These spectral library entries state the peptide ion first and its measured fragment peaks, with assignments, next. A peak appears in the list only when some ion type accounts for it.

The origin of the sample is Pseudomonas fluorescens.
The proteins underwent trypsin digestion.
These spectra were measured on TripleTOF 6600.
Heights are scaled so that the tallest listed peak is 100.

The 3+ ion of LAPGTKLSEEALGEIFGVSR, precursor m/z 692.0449
1890.0074  22 <y18>
1656.8979  3 <b16>
1506.7875  2 <y14>
1396.7307  6 <b14>
1393.6862  2 <y13>
1097.5848  17 <b11>
1048.5851  2 <y10>
1026.5449  25 <b10>
977.5375  8 <y9>
864.4580  100 <y8>
807.4341  11 <y7>
755.4186  5 <b15 2+>
678.3891  21 <y6>
634.3536  2 <b13 2+>
630.6746  9 <y18 3+>
605.8392  4 <b12 2+>
565.3094  47 <y5>
418.2405  23 <y4>
361.2214  2 <y3>
262.1492  2 <y2>
185.1293  6 <b2>
175.1186  2 <y1>
157.1355  4 <a2>
86.0966  16 <imm(L/I)>
How sure: 99%

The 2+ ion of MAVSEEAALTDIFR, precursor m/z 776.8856
1421.7195  3 <y13>
1378.6494  2 <b13>
1350.6957  22 <y12>
1251.6283  100 <y11>
1233.5972  8 <y11-H2O>
1164.5842  20 <y10>
1118.5054  3 <b11>
1035.5419  63 <y9>
1017.5267  2 <y9-H2O>
1003.4709  3 <b10>
906.5016  64 <y8>
902.4299  5 <b9>
835.4656  66 <y7>
789.3462  11 <b8>
764.4295  41 <y6>
718.3054  5 <b7>
651.3457  39 <y5>
647.2670  3 <b6>
629.2651  2 <b6-H2O>
574.2764  2 <y10-NH3 2+>
550.2996  13 <y4>
518.2351  2 <b5>
500.2264  2 <b5-H2O>
435.2703  3 <y3>
389.1874  3 <b4>
302.1537  5 <b3>
203.0854  13 <b2>
86.0965  7 <imm(L/I)>
How sure: 99%

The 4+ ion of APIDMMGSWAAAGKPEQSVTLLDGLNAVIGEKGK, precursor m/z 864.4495
3454.7605  100 <precursor>
3173.6367  2 <y31>
2011.9563  2 <b20-NH3>
1527.8711  1 <y15>
1387.6497  1 <b14>
1313.7367  3 <y13>
1200.6576  6 <y12>
1185.5991  1 <b23 2+>
1183.6378  1 <y12-NH3>
1085.6212  4 <y11>
989.4263  1 <b9>
915.5208  4 <y9>
801.4835  2 <y8>
730.4347  2 <y7>
716.3067  1 <b7>
659.2969  1 <b6>
631.3783  5 <y6>
528.2534  2 <b5>
518.2939  4 <y5>
397.2083  1 <b4>
169.0972  2 <b2>
141.1032  1 <a2>
129.1038  2 <y1-H2O>
86.0966  6 <imm(L/I)>
How sure: 99%

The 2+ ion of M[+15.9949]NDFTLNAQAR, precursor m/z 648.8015
1296.6001  100 <precursor>
1149.5560  3 <y10>
1035.5122  11 <y9>
920.4916  18 <y8>
835.3372  1 <b7-NH3>
773.4241  26 <y7>
738.3186  1 <b6>
672.3763  15 <y6>
559.2941  15 <y5>
524.1798  1 <b4>
445.2451  1 <y4>
377.1086  4 <b3>
374.2145  2 <y3>
262.0874  2 <b2>
246.1536  2 <y2>
How sure: 99%